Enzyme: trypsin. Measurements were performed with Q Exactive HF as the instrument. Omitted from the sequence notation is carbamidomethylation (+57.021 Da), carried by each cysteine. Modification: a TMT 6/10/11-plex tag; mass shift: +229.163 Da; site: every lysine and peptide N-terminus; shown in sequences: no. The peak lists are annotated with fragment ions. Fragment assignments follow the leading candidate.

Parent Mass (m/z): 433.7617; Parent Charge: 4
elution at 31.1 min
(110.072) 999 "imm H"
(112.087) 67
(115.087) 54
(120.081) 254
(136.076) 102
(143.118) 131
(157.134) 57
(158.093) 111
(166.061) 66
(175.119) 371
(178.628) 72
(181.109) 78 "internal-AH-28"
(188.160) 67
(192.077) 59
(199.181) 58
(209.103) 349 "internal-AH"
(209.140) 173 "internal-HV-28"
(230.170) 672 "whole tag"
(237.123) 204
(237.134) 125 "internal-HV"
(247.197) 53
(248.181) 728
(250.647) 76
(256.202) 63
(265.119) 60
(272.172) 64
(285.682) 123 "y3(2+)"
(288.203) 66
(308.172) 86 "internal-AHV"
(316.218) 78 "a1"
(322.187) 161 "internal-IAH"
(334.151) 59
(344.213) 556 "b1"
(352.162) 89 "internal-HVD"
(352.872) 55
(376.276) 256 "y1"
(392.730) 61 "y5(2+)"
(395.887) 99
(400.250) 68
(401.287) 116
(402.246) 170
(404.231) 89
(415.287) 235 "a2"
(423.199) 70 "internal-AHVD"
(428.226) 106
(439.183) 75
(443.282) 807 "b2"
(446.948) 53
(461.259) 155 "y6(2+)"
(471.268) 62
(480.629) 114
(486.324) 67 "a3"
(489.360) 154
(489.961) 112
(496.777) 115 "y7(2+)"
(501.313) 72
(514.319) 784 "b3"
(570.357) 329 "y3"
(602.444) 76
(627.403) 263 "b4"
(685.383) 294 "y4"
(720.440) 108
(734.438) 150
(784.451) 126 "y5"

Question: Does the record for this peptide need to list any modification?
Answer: Negative.

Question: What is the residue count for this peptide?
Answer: The peptide has 12 residues.

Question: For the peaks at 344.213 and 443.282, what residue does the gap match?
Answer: Between the peaks lies a gap of 99.069, matching valine (V), for which the residue mass is 99.068.

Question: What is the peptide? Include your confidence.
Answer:
1) NVAIIAHVDHGK, 99%

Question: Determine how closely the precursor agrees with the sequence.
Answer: Theory gives m/z 433.7622; the error is then -1.2 ppm.

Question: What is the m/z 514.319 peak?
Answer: m/z 514.319 is due to b3, that is, the first 3 residues (NVA), charge 1+.

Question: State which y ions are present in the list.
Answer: y1, y3, y4, y5, y6 and y7.

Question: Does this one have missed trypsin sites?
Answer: Count: 0.